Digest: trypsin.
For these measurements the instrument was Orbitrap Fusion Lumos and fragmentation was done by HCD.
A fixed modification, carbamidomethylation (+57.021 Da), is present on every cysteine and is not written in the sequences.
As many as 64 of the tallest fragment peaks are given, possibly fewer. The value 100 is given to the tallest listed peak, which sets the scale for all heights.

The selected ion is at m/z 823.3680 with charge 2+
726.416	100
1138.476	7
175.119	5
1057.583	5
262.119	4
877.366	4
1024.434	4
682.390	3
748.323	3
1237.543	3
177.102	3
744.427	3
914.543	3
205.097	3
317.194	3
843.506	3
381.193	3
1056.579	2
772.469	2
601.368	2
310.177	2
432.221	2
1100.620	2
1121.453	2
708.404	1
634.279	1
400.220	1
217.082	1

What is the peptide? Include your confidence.
GFGFVNFENSDDAAR
Posterior probability: 0.99
Lower-ranked matches: nothing close

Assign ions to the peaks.
y1 (175.12), a2 (177.10), b2 (205.10), b3 (262.12), y3 (317.19), y4 (432.22), y6 (634.28), y7 (748.32), y8 (877.37), y9 (1024.43), y10-NH3 (1121.45), y10 (1138.48), y11 (1237.54)
Another precursor seems to contribute: SEEEAWAAGGSGILLR [z=2] - b2 (217.08), y8 (772.47), y9 (843.51), y10 (914.54), y11 (1100.62)